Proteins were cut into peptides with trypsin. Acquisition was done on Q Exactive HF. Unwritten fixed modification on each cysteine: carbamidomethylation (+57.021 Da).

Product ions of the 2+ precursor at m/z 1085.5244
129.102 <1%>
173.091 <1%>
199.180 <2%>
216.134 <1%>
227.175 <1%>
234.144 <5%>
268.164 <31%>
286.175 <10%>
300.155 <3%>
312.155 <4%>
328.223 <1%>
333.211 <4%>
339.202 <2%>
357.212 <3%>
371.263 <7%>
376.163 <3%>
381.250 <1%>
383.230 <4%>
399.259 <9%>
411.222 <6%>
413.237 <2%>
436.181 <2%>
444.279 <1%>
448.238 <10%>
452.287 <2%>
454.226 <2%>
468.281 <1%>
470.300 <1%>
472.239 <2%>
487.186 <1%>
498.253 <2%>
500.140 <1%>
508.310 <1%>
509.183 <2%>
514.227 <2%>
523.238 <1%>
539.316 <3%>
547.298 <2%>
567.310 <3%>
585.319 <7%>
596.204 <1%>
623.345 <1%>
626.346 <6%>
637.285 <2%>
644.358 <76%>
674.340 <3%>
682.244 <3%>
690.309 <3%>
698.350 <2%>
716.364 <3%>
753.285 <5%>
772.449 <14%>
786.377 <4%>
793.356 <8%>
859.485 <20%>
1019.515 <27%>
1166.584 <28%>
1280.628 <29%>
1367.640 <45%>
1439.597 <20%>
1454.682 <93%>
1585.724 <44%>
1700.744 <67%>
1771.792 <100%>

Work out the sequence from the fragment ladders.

A neutral mass of 2169.034 Da follows from the precursor at m/z 1085.5244 with charge 2+.

y series (read from the C-terminus; start 19.018, water plus a proton):
y2 234.144: +215.126 = a gap that fits K + S (order open)
y3 333.211: +99.067 = V
y4 448.238: +115.027 = D
y5 547.298: +99.060 = V
y6 644.358: +97.060 = P
y7 772.449: +128.091 = K
y8 859.485: +87.036 = S
y9 1019.515: +160.030 = C(+57.02)
y10 1166.584: +147.069 = F
y11 1280.628: +114.044 = N
y13 1454.682: +174.054 = a gap consistent with S + S
y14 1585.724: +131.042 = M
y15 1700.744: +115.020 = D
y16 1771.792: +71.048 = A
Intact peptide (MH+) less the final y ion: 398.25 = residues left unassigned

b series, reading in from the N-terminus, initial value a proton (1.007):
b2 173.091: +172.084 = a gap that fits A + T (order open)
b3 286.175: +113.084 = L/I
b4 399.259: +113.084 = L/I
b5 470.300: +71.041 = A
b6 585.319: +115.019 = D
b7 716.364: +131.045 = M

Reading, N- to C-terminus: <172.084>LLADM<174.054>NFCSKPVDV<215.126> (unresolved stretches are given as masses). Read L as L or I.

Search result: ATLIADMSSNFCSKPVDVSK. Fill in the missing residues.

Gap 172.084 -> AT (172.085)
Gap 174.054 -> SS (174.064)
Gap 215.126 -> SK (215.127)
Calculated mass 2169.045 Da; observed 2169.034 Da.

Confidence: secure, 99%
Annotation:
y2 234.14
y3 333.21
y4 448.24
y5 547.30
y6 644.36
y7 772.45
y8 859.49
y9 1019.52
y10 1166.58
y11 1280.63
y12 1367.64
y13 1454.68
y14 1585.72
y14^2+ 793.36
y15 1700.74
y16 1771.79
b2 173.09
b3 286.18
b4 399.26
b5 470.30
b6 585.32
b7 716.36
y1-H2O 129.10
y2-H2O 216.13
y6-H2O 626.35
b3-H2O 268.16
b4-H2O 381.25
b5-H2O 452.29
b6-H2O 567.31
b7-H2O 698.35
a4 371.26
int LI-CO 199.18
int LI 227.18
int IAD 300.16
int PVD 312.16
int TLI 328.22
int CSK 376.16
int PVDV 411.22
int LIAD 413.24
int SSNF 436.18
int PVDVS 498.25
int SNFC 509.18